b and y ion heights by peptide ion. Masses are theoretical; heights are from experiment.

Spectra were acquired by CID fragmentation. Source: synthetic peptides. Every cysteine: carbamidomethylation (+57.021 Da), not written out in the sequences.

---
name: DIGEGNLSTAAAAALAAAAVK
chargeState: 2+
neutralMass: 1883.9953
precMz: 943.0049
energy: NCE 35
mzs: [317.218, 388.255, 415.182, 459.293, 472.204, 499.803, 530.330, 586.247, 593.843, 643.414, 650.385, 699.331, 707.407, 714.451, 735.917, 785.488, 786.363, 800.439, 828.949, 856.525, 885.491, 887.411, 927.562, 958.448, 998.599, 1029.485, 1099.647, 1100.522, 1171.559, 1186.679, 1242.596, 1299.763, 1355.680, 1413.806, 1426.717, 1470.828, 1497.754, 1568.792, 1639.829, 1738.897]
intensities: [0.068, 0.119, 0.051, 0.169, 0.034, 0.034, 0.254, 0.068, 0.034, 0.305, 0.034, 0.390, 0.034, 0.475, 0.068, 0.559, 0.390, 0.119, 0.813, 0.593, 0.203, 0.220, 0.780, 0.153, 0.491, 0.237, 0.491, 0.458, 0.186, 1.000, 0.203, 0.288, 0.373, 0.068, 0.136, 0.169, 0.085, 0.119, 0.085, 0.051]
label: ["y3", "y4", "b4", "y5", "b5", "y12²⁺", "y6", "b6", "y14²⁺", "y7", "y15²⁺", "b7", "y16²⁺", "y8", "y17²⁺", "y9", "b8", "y18²⁺", "y19²⁺", "y10", "y20²⁺", "b9", "y11", "b10", "y12", "b11", "y13", "b12", "b13", "y14", "b14", "y15", "b15", "y16", "b16", "y17", "b17", "b18", "b19", "b20"]

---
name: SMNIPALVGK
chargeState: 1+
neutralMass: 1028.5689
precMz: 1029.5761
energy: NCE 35
mzs: [303.203, 333.123, 416.287, 446.207, 543.260, 584.377, 614.297, 697.461, 727.381, 811.504, 826.449, 883.471]
intensities: [0.020, 0.040, 0.070, 0.060, 0.010, 1.000, 0.090, 0.080, 0.240, 0.100, 0.620, 0.110]
label: ["y3", "b3", "y4", "b4", "b5", "y6", "b6", "y7", "b7", "y8", "b8", "b9"]

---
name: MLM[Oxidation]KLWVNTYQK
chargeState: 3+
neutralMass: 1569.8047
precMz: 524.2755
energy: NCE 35
mzs: [245.132, 275.171, 317.177, 327.166, 376.701, 392.167, 410.216, 438.235, 459.751, 469.740, 516.772, 539.282, 567.296, 590.330, 633.346, 648.828, 653.325, 663.847, 712.857, 720.389, 752.394, 819.426, 918.494, 938.473, 1051.557]
intensities: [0.110, 0.030, 0.010, 0.020, 0.040, 0.060, 0.140, 0.080, 0.140, 0.030, 0.050, 0.050, 0.020, 0.210, 0.030, 0.010, 0.250, 1.000, 0.060, 0.630, 0.060, 0.070, 0.020, 0.010, 0.010]
label: ["b2", "y2", "b5²⁺", "y5²⁺", "y6²⁺", "b3", "b6²⁺", "y3", "b7²⁺", "y7²⁺", "b8²⁺", "y4", "b9²⁺", "y9²⁺", "b5", "b10²⁺", "y5", "y10²⁺", "b11²⁺", "y11²⁺", "y6", "b6", "b7", "y7", "y8"]

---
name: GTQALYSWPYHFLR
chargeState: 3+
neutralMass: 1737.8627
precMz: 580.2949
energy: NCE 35
mzs: [287.135, 358.172, 416.727, 435.271, 471.256, 509.767, 553.283, 572.330, 634.814, 691.356, 721.352, 726.875, 782.883, 790.904, 832.446, 907.431]
intensities: [0.040, 0.080, 0.200, 0.010, 0.180, 0.210, 0.330, 0.010, 1.000, 0.480, 0.080, 0.670, 0.070, 0.390, 0.040, 0.020]
label: ["b3", "b4", "y6²⁺", "y3", "b5", "y7²⁺", "y8²⁺", "y4", "y9²⁺", "y10²⁺", "b7", "y11²⁺", "b13²⁺", "y12²⁺", "y6", "b8"]

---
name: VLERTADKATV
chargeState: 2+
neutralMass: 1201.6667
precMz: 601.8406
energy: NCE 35
mzs: [213.160, 219.134, 302.669, 342.202, 418.266, 431.243, 457.259, 492.777, 495.764, 498.303, 533.293, 543.301, 552.306, 670.388, 785.415, 861.479, 913.510, 984.547, 990.521]
intensities: [0.065, 0.130, 0.065, 0.022, 0.239, 0.087, 0.109, 0.826, 0.043, 0.152, 0.065, 1.000, 0.522, 0.152, 0.500, 0.022, 0.304, 0.196, 0.043]
label: ["b2", "y2", "y6²⁺", "b3", "y4", "y8²⁺", "b8²⁺", "b9²⁺", "y9²⁺", "b4", "y5", "b10²⁺", "y10²⁺", "b6", "b7", "y8", "b8", "b9", "y9"]

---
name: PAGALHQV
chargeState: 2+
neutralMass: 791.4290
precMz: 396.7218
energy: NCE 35
mzs: [169.097, 226.119, 246.145, 274.153, 297.156, 338.182, 348.195, 383.204, 410.240, 496.288, 547.299, 567.325, 624.346, 675.357, 695.383]
intensities: [0.250, 0.050, 0.130, 0.040, 0.100, 1.000, 0.060, 0.120, 0.050, 0.120, 0.350, 0.030, 0.730, 0.030, 0.260]
label: ["b2", "b3", "y2", "b6²⁺", "b4", "b7²⁺", "y7²⁺", "y3", "b5", "y4", "b6", "y5", "y6", "b7", "y7"]

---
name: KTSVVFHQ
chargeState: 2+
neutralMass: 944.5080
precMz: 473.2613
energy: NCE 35
mzs: [147.076, 230.150, 284.135, 358.690, 400.227, 409.214, 416.250, 431.204, 515.319, 530.272, 629.341, 662.387, 716.373, 799.446, 817.420]
intensities: [0.150, 0.090, 0.200, 0.020, 0.310, 0.220, 0.460, 0.280, 0.120, 0.230, 0.070, 0.170, 0.560, 0.730, 1.000]
label: ["y1", "b2", "y2", "y6²⁺", "b7²⁺", "y7²⁺", "b4", "y3", "b5", "y4", "y5", "b6", "y6", "b7", "y7"]

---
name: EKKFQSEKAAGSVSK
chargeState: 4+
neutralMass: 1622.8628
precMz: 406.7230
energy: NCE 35
mzs: [129.576, 147.113, 167.110, 210.626, 234.145, 239.137, 258.145, 267.158, 274.656, 310.174, 321.842, 331.187, 333.213, 335.850, 359.529, 364.528, 374.703, 383.208, 386.240, 413.551, 420.245, 431.226, 438.743, 439.224, 456.249, 464.249, 477.267, 482.259, 493.260, 498.947, 503.272, 533.308, 538.790, 546.288, 548.304, 574.309, 602.820, 619.341, 646.336, 683.870, 695.870, 747.436, 748.399, 876.479]
intensities: [0.360, 0.120, 0.020, 0.020, 0.170, 0.030, 0.040, 0.020, 0.100, 0.180, 0.070, 0.050, 0.190, 0.030, 0.030, 0.040, 0.440, 0.080, 0.050, 0.080, 0.210, 0.050, 0.120, 0.070, 0.490, 0.140, 1.000, 0.650, 0.530, 0.130, 0.100, 0.070, 0.040, 0.100, 0.440, 0.050, 0.040, 0.190, 0.020, 0.020, 0.020, 0.010, 0.020, 0.010]
label: ["b2²⁺", "y1", "y3²⁺", "y4²⁺", "y2", "y5²⁺", "b2", "b4²⁺", "y6²⁺", "y7²⁺", "y10³⁺", "b5²⁺", "y3", "b8³⁺", "b9³⁺", "y11³⁺", "b6²⁺", "b10³⁺", "b3", "y12³⁺", "y4", "b12³⁺", "y9²⁺", "b7²⁺", "y13³⁺", "b13³⁺", "y5", "y10²⁺", "b14³⁺", "y14³⁺", "b8²⁺", "b4", "b9²⁺", "y11²⁺", "y6", "b10²⁺", "b11²⁺", "y7", "b12²⁺", "y13²⁺", "b13²⁺", "y8", "b6", "y9"]

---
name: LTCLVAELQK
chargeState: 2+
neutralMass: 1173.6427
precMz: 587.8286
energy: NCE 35
mzs: [215.139, 275.171, 344.205, 375.170, 388.255, 400.747, 480.763, 488.254, 517.298, 531.287, 658.359, 687.404, 787.402, 800.488, 900.486, 960.518, 1028.544, 1061.566]
intensities: [0.120, 0.160, 0.100, 0.310, 0.480, 0.030, 1.000, 0.420, 0.520, 0.280, 0.390, 0.920, 0.290, 0.460, 0.210, 0.600, 0.350, 0.050]
label: ["b2", "y2", "y6²⁺", "b3", "y3", "y7²⁺", "y8²⁺", "b4", "y4", "y9²⁺", "b6", "y6", "b7", "y7", "b8", "y8", "b9", "y9"]

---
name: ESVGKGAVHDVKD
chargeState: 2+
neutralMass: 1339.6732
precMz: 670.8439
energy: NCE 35
mzs: [262.140, 279.648, 361.208, 373.172, 392.203, 433.230, 476.235, 490.743, 501.267, 513.272, 540.278, 558.288, 562.807, 604.325, 606.323, 613.294, 629.325, 712.362, 728.394, 783.400, 840.421, 865.453, 968.516, 980.480, 1025.537, 1079.548, 1211.638]
intensities: [0.200, 0.010, 0.520, 0.020, 0.090, 0.010, 0.120, 0.190, 0.050, 0.110, 0.260, 0.050, 0.230, 1.000, 0.230, 0.610, 0.150, 0.090, 0.120, 0.060, 0.460, 0.190, 0.090, 0.720, 0.150, 0.410, 0.020]
label: ["y2", "b6²⁺", "y3", "b4", "y7²⁺", "b9²⁺", "y4", "b10²⁺", "b5", "y10²⁺", "b11²⁺", "b6", "y11²⁺", "b12²⁺", "y12²⁺", "y5", "b7", "y6", "b8", "y7", "y8", "b9", "y9", "b10", "y10", "b11", "y12"]

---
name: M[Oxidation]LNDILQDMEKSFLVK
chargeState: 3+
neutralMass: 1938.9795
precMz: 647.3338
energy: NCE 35
mzs: [261.127, 375.170, 490.197, 491.276, 506.334, 548.789, 593.366, 603.281, 612.818, 669.360, 716.365, 717.834, 721.461, 725.902, 783.416, 840.437, 844.423, 847.910, 850.503, 897.444, 959.450, 1096.571]
intensities: [0.040, 0.020, 0.030, 0.060, 0.020, 0.080, 0.020, 0.050, 0.130, 0.270, 0.020, 0.010, 0.010, 0.120, 0.230, 1.000, 0.050, 0.030, 0.020, 0.120, 0.010, 0.010]
label: ["b2", "b3", "b4", "y8²⁺", "y4", "y9²⁺", "y5", "b5", "y10²⁺", "y11²⁺", "b6", "b12²⁺", "y6", "y12²⁺", "y13²⁺", "y14²⁺", "b7", "b14²⁺", "y7", "b15²⁺", "b8", "y9"]

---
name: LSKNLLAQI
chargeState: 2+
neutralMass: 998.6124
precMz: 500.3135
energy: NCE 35
mzs: [201.123, 260.160, 329.218, 331.198, 370.737, 400.255, 434.766, 443.261, 444.282, 556.345, 557.366, 669.429, 671.409, 740.466, 799.504, 868.525, 886.536]
intensities: [0.100, 0.260, 0.070, 0.440, 0.050, 0.020, 1.000, 0.050, 0.280, 0.370, 0.120, 0.920, 0.090, 0.700, 0.230, 0.280, 0.100]
label: ["b2", "y2", "b3", "y3", "b7²⁺", "y7²⁺", "b8²⁺", "b4", "y4", "b5", "y5", "b6", "y6", "b7", "y7", "b8", "y8"]